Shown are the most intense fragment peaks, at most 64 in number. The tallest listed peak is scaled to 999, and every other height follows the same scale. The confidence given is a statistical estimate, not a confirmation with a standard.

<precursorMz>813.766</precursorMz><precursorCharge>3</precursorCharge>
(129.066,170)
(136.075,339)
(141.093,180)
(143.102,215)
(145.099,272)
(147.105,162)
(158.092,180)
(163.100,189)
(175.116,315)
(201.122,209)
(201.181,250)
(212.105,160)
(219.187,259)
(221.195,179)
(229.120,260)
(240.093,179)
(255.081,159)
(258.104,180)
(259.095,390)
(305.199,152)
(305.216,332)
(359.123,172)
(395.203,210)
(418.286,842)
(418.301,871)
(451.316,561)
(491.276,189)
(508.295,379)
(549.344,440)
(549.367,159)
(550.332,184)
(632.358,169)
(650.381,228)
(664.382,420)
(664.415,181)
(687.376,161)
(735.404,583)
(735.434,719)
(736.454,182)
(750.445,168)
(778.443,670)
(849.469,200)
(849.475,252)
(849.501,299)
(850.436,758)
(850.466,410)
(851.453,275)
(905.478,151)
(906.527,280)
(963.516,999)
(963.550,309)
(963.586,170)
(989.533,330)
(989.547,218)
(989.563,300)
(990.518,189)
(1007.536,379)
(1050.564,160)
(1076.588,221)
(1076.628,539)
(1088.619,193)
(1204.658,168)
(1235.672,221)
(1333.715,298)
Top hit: [iTRAQ8plex]-LMTQAGTVEQILDAGVLGYR (99%)
Elemental formula: C100[13C]7H179N28[15N]O33S | Theoretical neutral mass: 2438.3146 Da | Bond coverage: 16 of 19 | Measured neutral mass: 2438.276 Da | Residues whose order the peaks leave open: G6-T7, G15-V16, G18-Y19
Identified fragments:
175.116 y(1)
395.203 y(3)
508.295 y(4)
664.382 y(6)
735.404 y(7)
850.436 y(8)
963.516 y(9)
1076.628 y(10)
1204.658 y(11)
1333.715 y(12)
418.301 b(1)
549.344 b(2)
650.381 b(3)
778.443 b(4)
849.475 b(5)
1007.536 b(7)
1235.672 b(9)
158.092 y(1)-NH3
989.533 b(7)-H2O
990.518 b(7)-NH3
1088.619 b(8)-H2O
750.445 a(4)
129.066 internal-AG
201.122 internal-TV
229.120 internal-VE
136.075 Y immonium

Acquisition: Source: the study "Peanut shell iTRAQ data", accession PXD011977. Sample organism: Arachis hypogaea. Recorded for this sample: run type: fraction series; material: shell; extract: high-pH reversed-phase peptide fraction; itraq channels: mixed treatment conditions. The enzyme used for digestion was trypsin. MS instrument: TripleTOF 5600.